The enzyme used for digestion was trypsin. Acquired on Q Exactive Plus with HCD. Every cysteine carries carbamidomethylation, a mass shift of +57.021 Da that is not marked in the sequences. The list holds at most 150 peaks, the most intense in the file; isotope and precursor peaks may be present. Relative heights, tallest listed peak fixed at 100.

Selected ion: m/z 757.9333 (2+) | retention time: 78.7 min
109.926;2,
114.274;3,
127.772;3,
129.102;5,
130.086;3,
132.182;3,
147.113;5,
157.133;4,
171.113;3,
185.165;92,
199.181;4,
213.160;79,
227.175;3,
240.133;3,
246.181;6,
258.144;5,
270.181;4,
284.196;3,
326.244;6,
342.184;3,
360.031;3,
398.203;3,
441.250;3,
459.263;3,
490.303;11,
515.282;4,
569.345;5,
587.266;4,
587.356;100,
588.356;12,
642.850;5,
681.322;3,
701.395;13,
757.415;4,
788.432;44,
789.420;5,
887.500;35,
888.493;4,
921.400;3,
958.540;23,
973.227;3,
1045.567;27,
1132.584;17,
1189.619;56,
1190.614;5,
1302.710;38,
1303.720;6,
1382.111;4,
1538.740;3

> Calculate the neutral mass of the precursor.
1513.852 Da, from (m/z − 1.00728) × 2.

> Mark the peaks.
y1-H2O 129.102; y1-NH3 130.086; y1 147.113; int. LG 171.113; a2 185.165; int. IL-CO 199.181; b2 213.160; int. IL 227.175; int. LGS-H2O 240.133; y2 246.181; int. LGS 258.144; int. ILG 284.196; b3 326.244; int. PPF 342.184; int. VSNP 398.203; int. PPFV 441.250; y4 490.303; y5 587.356; y5 isotope 588.356; y13-H2O^2+ 642.850; y6 701.395; y7 788.432; y8 887.500; y9 958.540; y10 1045.567; y12 1189.619; y12 isotope 1190.614; y13 1302.710; y13 isotope 1303.720

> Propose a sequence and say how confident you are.
- VILGSSAVSNPPFVK (99%)

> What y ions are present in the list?
y1, y2, y4, y5, y6, y7, y8, y9, y10, y12 and y13.

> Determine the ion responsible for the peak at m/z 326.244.
m/z 326.244: b3, the first 3 residues (VIL), charge 1+.